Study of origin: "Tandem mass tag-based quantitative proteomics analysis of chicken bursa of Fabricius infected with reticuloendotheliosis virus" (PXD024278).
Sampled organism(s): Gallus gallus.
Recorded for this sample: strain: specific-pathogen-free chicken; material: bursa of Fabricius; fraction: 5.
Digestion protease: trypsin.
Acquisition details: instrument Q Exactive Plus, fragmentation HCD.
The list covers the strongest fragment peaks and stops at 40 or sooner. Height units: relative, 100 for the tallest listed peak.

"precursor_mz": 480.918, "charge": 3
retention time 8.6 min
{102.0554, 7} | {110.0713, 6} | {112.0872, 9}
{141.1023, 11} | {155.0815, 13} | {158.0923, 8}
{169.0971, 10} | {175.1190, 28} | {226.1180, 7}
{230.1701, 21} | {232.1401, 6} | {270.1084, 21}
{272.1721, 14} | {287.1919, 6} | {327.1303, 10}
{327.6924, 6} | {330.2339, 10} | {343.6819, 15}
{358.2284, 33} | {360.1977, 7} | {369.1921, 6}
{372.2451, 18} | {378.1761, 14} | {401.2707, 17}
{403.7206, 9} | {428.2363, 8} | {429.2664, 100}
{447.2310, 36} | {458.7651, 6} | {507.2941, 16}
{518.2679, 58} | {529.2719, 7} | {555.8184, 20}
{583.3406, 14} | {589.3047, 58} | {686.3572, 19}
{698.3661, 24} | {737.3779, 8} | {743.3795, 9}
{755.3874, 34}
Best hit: (tmt)-GAAPGDGPAASNAR
Estimated probability: 99%
Modified residues: a TMT 6/10/11-plex tag on the N-terminus | Calculated mass: 1439.7320 Da | Intensity explained: 80% | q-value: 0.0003 | Protein: Signal transducer and activator of transcription (STAT6, A0A8V1A4W2) | Location: 286-299 | Protein's organism: Gallus gallus | Observed mass: 1439.732 Da
Peak identities:
immonium R-NH3	112.0872
int. AP-CO	141.1023
int. PG	155.0815
y1-NH3	158.0923
int. AP	169.0971
y1	175.1190
int. APG	226.1180
whole tag	230.1701
int. PGD	270.1084
b1	287.1919
int. PGDG	327.1303
a2	330.2339
y7++	343.6819
b2	358.2284
y3	360.1977
a3	401.2707
b3	429.2664
y4	447.2310
y5	518.2679
b5	583.3406
y6	589.3047
y7	686.3572
b6	698.3661
b7-H2O	737.3779
y8	743.3795
b7	755.3874